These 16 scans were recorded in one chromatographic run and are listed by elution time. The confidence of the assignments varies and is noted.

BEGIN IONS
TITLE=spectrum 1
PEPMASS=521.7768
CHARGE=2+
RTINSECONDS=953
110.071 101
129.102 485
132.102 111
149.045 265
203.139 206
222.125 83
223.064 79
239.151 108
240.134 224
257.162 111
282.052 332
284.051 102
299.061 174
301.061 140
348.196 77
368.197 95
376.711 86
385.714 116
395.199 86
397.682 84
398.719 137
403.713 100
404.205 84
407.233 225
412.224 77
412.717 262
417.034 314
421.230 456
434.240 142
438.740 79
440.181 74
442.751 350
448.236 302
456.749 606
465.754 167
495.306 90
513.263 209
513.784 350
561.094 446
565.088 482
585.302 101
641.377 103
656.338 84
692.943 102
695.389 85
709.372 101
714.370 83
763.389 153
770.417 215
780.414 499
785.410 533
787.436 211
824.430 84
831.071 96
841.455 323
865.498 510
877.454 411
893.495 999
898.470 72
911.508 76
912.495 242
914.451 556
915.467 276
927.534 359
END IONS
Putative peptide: KEASRHAIM, probability 99%
Backbone bonds with an ion: 6 of 8; Source protein: Catenin beta-1 (CTNNB1, P35222); Location: 181-189; Observed mass: 1041.539 Da
Identified fragments:
  110.071 Imm-H
  240.134 b2-H2O
  438.740 b8-NH3^2
  513.263 parent-NH3^2
  709.372 b6
  714.370 y6
  763.389 b7-NH3
  780.414 b7
  785.410 y7
  865.498 a8
  893.495 b8
  914.451 y8

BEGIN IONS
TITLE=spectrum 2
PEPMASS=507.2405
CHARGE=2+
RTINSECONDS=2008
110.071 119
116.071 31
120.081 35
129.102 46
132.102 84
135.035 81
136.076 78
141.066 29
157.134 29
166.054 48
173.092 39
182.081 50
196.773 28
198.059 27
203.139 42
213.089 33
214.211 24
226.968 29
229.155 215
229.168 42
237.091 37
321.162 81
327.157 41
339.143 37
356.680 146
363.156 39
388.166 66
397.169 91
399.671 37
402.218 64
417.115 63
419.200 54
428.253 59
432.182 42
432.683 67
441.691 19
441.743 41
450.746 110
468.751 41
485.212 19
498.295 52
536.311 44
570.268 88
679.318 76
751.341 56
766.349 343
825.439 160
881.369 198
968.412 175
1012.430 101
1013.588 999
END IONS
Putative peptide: no reliable match
Observed mass: 1012.466 Da

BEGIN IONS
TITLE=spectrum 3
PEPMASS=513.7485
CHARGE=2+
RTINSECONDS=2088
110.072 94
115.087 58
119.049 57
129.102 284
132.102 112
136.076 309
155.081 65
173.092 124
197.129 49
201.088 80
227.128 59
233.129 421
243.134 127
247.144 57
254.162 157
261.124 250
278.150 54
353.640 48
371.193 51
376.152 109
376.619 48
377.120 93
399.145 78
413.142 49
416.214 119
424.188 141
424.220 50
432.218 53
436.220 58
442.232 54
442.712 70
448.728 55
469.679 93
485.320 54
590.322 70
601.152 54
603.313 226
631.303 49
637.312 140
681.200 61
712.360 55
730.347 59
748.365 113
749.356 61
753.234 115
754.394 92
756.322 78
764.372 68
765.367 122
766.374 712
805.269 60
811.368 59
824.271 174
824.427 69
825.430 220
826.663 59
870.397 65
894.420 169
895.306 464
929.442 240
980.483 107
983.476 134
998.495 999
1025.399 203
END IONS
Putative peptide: no reliable match
Observed mass: 1025.482 Da

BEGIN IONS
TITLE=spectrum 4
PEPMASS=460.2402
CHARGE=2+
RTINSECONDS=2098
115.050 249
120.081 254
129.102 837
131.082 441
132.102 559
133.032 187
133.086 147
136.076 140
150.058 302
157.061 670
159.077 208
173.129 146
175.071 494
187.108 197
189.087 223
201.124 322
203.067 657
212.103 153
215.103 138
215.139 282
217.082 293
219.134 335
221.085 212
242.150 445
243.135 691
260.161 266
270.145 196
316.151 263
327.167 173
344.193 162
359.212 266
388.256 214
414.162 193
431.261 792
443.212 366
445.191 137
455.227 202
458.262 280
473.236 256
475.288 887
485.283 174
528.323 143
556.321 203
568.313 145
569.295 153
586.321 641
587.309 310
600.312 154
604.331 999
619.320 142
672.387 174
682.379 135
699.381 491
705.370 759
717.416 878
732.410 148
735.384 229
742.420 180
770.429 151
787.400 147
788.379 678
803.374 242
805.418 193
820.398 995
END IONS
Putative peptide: SDLESKQL, probability 98%
Backbone bonds with an ion: 6 of 7; Source protein: Choline kinase alpha (CHKA, P35790); Location: 41-48; Observed mass: 918.466 Da
Identified fragments:
  132.102 y1
  175.071 a2
  203.067 b2
  242.150 y2-H2O
  243.135 y2-NH3
  260.161 y2
  316.151 b3
  344.193 internal-SKQ
  359.212 y6^2
  388.256 y3
  445.191 b4
  458.262 y4-NH3
  473.236 internal-ESKQ
  475.288 y4
  586.321 y5-H2O
  587.309 y5-NH3
  604.331 y5
  717.416 y6
  788.379 b7

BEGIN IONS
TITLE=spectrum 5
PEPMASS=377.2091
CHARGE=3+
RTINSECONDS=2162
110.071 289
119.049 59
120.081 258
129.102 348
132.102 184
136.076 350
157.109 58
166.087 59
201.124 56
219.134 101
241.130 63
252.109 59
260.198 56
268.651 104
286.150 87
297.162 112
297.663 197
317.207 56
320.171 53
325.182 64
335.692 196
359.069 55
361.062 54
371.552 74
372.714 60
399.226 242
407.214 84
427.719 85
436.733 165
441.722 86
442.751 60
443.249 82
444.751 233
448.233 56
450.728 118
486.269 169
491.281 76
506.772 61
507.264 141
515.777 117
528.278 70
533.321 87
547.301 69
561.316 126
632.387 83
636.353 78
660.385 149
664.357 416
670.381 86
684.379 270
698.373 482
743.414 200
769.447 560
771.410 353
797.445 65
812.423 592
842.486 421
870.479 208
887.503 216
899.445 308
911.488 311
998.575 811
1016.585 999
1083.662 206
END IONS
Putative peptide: VYRQLHNSL, probability 95%
Backbone bonds with an ion: 6 of 8; Source protein: Leucine zipper protein 1 (LUZP1, Q86V48); Location: 1035-1043; Observed mass: 1128.605 Da
Identified fragments:
  110.071 Imm-H
  132.102 y1
  136.076 Imm-Y
  201.124 y2-H2O
  219.134 y2
  399.226 b6^2
  506.772 y8-H2O^2
  507.264 y8-NH3^2
  515.777 y8^2
  547.301 b4
  632.387 a5
  660.385 b5
  769.447 a6
  797.445 b6
  911.488 b7

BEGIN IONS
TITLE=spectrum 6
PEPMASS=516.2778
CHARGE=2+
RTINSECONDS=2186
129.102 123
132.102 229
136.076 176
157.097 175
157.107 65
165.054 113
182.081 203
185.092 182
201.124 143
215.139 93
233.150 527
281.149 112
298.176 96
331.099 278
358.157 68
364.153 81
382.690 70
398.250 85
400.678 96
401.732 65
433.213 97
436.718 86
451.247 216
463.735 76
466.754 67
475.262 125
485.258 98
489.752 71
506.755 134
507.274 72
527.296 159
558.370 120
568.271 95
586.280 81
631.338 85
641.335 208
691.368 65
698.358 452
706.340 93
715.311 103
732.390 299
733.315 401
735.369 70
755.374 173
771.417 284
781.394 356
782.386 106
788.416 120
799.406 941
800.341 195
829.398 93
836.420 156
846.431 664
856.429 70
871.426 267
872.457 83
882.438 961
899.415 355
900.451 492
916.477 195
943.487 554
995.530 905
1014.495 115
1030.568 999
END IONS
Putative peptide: RQLENGTTL, probability 98%
Backbone bonds with an ion: 6 of 8; Source protein: Extended synaptotagmin-2 (ESYT2, A0FGR8); Location: 774-782; Observed mass: 1030.541 Da
Identified fragments:
  132.102 y1
  215.139 y2-H2O
  233.150 y2
  398.250 b3
  507.274 parent-H2O^2
  527.296 b4
  641.335 b5
  698.358 b6
  781.394 b7-H2O
  782.386 b7-NH3
  799.406 b7
  872.457 a8
  882.438 b8-H2O
  900.451 b8

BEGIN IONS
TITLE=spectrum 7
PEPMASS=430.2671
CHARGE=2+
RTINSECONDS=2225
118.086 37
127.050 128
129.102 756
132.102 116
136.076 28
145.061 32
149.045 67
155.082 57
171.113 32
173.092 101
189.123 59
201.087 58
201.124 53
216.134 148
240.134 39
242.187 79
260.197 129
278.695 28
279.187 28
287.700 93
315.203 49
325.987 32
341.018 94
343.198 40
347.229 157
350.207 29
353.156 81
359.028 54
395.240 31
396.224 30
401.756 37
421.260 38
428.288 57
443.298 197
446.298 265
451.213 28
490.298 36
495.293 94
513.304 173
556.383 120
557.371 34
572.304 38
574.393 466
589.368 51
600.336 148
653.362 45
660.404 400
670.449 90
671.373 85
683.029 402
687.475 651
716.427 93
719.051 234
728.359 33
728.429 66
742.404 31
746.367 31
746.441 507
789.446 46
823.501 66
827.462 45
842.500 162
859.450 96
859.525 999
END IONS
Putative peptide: GDIKVSKL, probability 99%
Backbone bonds with an ion: 7 of 7; Source protein: Interleukin-12 receptor subunit beta-1 (IL12RB1, P42701); Location: 144-151; Observed mass: 858.520 Da
Identified fragments:
  132.102 y1
  145.061 a2
  242.187 y2-H2O
  260.197 y2
  278.695 y5-H2O^2
  279.187 y5-NH3^2
  287.700 y5^2
  315.203 internal-KVS
  347.229 y3
  396.224 b4-H2O
  401.756 y7^2
  421.260 parent-H2O^2
  428.288 y4-H2O
  443.298 internal-KVSK
  446.298 y4
  495.293 b5-H2O
  513.304 b5
  556.383 y5-H2O
  557.371 y5-NH3
  574.393 y5
  600.336 b6
  670.449 y6-NH3
  687.475 y6
  728.429 b7
  859.525 parent

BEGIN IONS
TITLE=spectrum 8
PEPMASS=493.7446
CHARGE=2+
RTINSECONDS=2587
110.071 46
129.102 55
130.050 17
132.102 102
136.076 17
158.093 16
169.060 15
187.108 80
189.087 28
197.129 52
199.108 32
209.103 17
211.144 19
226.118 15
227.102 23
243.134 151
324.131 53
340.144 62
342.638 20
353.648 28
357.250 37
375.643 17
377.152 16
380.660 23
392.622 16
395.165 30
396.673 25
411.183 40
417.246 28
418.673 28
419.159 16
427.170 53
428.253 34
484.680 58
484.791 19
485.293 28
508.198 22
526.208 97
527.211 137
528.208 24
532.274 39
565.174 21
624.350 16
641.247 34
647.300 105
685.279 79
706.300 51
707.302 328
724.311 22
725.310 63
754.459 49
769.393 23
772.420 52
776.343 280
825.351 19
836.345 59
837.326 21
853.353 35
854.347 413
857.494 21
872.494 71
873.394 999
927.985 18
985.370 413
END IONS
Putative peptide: LPEDDREL, probability 98%
Backbone bonds with an ion: 6 of 7; Source protein: Spartin (SPART, Q8N0X7); Location: 315-322; Observed mass: 985.475 Da
Identified fragments:
  132.102 y1
  211.144 b2
  243.134 y2-H2O
  417.246 y3
  532.274 y4
  647.300 y5
  776.343 y6
  873.394 y7

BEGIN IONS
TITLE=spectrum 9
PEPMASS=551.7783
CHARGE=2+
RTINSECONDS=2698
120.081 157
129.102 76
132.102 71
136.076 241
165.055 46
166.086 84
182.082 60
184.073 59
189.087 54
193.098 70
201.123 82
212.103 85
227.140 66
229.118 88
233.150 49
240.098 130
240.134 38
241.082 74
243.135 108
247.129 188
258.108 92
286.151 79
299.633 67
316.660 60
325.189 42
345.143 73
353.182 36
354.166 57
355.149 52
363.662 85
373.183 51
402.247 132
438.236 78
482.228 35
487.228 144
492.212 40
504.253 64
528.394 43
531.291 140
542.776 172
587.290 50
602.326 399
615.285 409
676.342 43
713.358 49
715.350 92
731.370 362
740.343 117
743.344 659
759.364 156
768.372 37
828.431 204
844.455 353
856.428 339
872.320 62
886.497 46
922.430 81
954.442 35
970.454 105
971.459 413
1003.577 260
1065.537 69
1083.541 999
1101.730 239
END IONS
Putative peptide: RESNQQLDL, probability 98%
Backbone bonds with an ion: 7 of 8; Source protein: Coiled-coil domain-containing protein 88B (CCDC88B, A6NC98); Location: 1211-1219; Observed mass: 1101.542 Da
Identified fragments:
  132.102 y1
  229.118 y2-H2O
  247.129 y2
  286.151 b2
  299.633 b5-NH3^2
  363.662 b6-NH3^2
  373.183 b3
  487.228 b4
  542.776 parent-H2O^2
  587.290 a5
  615.285 b5
  715.350 a6
  743.344 b6
  828.431 a7
  856.428 b7
  971.459 b8

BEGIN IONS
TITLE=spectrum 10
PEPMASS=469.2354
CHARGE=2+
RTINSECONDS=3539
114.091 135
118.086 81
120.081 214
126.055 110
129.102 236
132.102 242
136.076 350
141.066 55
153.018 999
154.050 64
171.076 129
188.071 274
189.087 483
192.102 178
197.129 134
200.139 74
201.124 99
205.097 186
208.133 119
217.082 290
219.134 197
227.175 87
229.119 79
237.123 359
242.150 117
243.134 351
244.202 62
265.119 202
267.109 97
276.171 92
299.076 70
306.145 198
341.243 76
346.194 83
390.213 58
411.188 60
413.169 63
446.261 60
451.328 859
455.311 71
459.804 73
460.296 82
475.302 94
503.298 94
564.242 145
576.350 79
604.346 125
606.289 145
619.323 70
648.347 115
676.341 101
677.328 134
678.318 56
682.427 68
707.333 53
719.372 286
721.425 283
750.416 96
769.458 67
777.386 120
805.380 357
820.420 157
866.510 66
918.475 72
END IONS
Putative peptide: IDYTGQQL, probability 40%
Observed mass: 936.456 Da
Identified fragments:
  114.091 y1-H2O
  132.102 y1
  136.076 Imm-Y
  201.124 a2
  229.119 b2
  242.150 y2-H2O
  243.134 y2-NH3
  678.318 b6

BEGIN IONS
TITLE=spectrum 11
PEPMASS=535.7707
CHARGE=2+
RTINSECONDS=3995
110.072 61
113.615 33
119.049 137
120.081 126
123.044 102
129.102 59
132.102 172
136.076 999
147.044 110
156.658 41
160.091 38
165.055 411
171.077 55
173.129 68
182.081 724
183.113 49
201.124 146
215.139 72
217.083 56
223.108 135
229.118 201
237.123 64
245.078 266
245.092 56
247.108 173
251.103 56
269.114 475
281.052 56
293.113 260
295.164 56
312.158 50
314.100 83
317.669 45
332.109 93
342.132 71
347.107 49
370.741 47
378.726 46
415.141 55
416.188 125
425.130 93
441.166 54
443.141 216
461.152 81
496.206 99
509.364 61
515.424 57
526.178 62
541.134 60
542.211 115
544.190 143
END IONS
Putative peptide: no peptide assigned
Observed mass: 1069.527 Da

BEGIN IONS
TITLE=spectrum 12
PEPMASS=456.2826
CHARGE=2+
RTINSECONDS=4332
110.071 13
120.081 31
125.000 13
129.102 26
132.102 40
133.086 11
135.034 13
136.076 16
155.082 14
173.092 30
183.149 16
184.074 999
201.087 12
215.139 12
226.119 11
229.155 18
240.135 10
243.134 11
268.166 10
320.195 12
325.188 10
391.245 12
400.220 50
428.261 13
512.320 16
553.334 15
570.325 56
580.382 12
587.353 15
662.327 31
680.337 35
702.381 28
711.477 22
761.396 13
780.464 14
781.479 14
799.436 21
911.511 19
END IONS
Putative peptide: AEKALGPLL, probability 80%
Observed mass: 910.551 Da
Identified fragments:
  132.102 y1
  173.092 a2
  201.087 b2
  325.188 b7-H2O^2
  400.220 b4
  570.325 b6
  711.477 y7
  780.464 b8

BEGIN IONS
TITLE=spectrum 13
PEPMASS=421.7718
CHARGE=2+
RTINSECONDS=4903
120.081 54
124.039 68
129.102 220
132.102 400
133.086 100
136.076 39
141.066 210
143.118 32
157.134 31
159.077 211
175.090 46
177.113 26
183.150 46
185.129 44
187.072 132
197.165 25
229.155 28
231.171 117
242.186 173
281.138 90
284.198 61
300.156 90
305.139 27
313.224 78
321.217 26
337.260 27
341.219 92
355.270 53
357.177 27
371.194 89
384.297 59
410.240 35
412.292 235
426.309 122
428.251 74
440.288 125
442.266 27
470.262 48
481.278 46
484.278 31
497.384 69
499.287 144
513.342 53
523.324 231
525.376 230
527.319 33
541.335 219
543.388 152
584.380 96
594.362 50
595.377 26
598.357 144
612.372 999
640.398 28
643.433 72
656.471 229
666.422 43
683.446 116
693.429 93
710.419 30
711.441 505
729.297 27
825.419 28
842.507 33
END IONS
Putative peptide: GELKIAVL, probability 90%
Backbone bonds with an ion: 6 of 7; Source protein: Early endosome antigen 1 (EEA1, Q15075); Location: 980-987; Observed mass: 841.529 Da
Identified fragments:
  132.102 y1
  157.134 internal-IA-CO
  159.077 a2
  185.129 internal-IA
  187.072 b2
  231.171 y2
  242.186 internal-LK
  284.198 y3-H2O
  300.156 b3
  313.224 internal-KIA
  355.270 internal-LKI
  410.240 b4-H2O
  412.292 internal-KIAV
  426.309 internal-LKIA
  428.251 b4
  513.342 a5
  523.324 b5-H2O
  541.335 b5
  543.388 y5
  584.380 a6
  594.362 b6-H2O
  612.372 b6
  656.471 y6
  683.446 a7
  693.429 b7-H2O
  711.441 b7

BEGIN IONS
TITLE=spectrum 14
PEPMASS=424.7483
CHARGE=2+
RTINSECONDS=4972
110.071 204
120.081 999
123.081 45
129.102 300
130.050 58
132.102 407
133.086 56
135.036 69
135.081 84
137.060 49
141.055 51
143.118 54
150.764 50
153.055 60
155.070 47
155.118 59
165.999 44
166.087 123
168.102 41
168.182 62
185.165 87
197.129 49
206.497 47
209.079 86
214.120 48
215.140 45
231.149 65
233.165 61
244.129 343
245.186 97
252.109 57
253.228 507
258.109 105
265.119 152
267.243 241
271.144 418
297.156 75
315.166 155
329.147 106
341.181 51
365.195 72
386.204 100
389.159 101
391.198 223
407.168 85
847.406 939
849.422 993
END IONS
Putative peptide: KDAAAFLL, probability 85%
Backbone bonds with an ion: 5 of 7; Source protein: Clustered mitochondria protein homolog (CLUH, O75153); Location: 744-751; Observed mass: 847.482 Da
Identified fragments:
  120.081 Imm-F
  132.102 y1
  214.120 internal-AAA
  244.129 b2
  245.186 y2
  258.109 internal-DAA
  297.156 b3-H2O
  315.166 b3
  329.147 internal-DAAA
  386.204 b4

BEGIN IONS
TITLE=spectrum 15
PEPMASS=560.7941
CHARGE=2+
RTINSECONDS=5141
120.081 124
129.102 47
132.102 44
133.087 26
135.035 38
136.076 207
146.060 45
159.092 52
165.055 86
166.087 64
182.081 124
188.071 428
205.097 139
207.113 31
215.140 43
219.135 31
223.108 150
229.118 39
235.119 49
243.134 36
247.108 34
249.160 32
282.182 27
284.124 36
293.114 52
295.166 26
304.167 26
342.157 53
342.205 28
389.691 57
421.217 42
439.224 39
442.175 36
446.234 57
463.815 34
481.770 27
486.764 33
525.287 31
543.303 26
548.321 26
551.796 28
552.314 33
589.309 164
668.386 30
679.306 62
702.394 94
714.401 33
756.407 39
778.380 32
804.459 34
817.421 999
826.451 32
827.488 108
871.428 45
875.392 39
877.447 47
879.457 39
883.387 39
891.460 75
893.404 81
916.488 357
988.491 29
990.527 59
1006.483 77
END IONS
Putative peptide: RYTPAIDVW, probability 95%
Backbone bonds with an ion: 5 of 8; Observed mass: 1119.574 Da
Identified fragments:
  136.076 Imm-Y
  159.092 Imm-W
  205.097 y1
  229.118 internal-ID
  282.182 internal-PAI
  304.167 y2
  421.217 b3
  589.309 b5
  702.394 b6
  817.421 b7
  916.488 b8

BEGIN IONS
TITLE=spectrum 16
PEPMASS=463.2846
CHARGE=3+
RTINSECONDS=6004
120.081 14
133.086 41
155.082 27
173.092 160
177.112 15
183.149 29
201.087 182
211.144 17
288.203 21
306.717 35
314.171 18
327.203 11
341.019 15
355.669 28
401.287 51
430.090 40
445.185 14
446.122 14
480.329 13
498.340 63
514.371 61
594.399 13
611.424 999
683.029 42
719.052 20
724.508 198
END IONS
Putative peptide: RFRTCLLPLRL, probability 95%
Backbone bonds with an ion: 5 of 10; Observed mass: 1386.832 Da
Identified fragments:
  120.081 Imm-F
  183.149 internal-LP-CO
  211.144 internal-LP
  288.203 y2
  401.287 y3
  480.329 y4-H2O
  498.340 y4
  594.399 y5-NH3
  611.424 y5
  724.508 y6

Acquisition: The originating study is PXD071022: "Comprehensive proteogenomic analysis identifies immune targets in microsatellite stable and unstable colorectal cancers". Species sampled: Homo sapiens. The sample: material: primary tumor tissue (large intestine); clinical group: colorectal adenocarcinoma; extract: HLA class I peptides (W6/32 immunoprecipitation). No protease was added before measurement. The mass spectrometer used for acquisition was Orbitrap Ascend.